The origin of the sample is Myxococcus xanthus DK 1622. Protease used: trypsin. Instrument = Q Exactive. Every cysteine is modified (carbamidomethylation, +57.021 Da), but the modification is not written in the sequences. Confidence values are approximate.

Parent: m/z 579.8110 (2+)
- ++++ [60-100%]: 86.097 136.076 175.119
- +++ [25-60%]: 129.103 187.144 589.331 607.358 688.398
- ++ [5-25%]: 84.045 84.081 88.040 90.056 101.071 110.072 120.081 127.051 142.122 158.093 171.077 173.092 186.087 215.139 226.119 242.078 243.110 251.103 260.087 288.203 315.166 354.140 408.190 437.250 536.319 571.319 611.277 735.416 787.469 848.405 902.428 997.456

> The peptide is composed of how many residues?
11 residues long.

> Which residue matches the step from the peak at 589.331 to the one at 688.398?
The peaks are 99.067 apart, matching valine (V) with residue mass 99.068.

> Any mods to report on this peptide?
No modifications to list.

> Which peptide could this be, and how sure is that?
EGGQVVATELR
Assignment confidence: very strong, 99%
Other contenders: none in contention

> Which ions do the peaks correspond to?
  84.045 imm(E-H2O)
  86.097 imm(L/I)
  101.071 imm(Q)
  158.093 y1-NH3
  175.119 y1
  243.110 internal GGQ
  288.203 y2
  354.140 b4-H2O
  571.319 y5-H2O
  589.331 y5
  688.398 y6
  787.469 y7

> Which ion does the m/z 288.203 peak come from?
m/z 288.203 is y2: the last 2 residues (LR), charge 1+.

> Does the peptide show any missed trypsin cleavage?
Zero missed sites.